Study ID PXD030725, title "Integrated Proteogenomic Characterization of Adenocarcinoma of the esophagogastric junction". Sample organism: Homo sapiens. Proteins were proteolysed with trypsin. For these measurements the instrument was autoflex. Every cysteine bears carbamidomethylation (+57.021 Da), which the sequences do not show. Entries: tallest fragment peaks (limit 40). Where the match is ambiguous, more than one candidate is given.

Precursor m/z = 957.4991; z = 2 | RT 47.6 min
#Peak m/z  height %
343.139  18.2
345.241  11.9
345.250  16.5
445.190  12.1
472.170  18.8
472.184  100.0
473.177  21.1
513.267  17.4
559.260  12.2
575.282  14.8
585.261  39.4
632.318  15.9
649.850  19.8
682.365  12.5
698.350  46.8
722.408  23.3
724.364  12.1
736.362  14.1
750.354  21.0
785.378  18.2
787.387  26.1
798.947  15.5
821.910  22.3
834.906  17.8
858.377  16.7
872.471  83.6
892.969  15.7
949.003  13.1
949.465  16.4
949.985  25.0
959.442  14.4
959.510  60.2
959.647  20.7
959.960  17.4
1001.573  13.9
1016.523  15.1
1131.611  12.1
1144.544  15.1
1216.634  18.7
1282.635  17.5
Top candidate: none found
Measured neutral mass: 1912.984 Da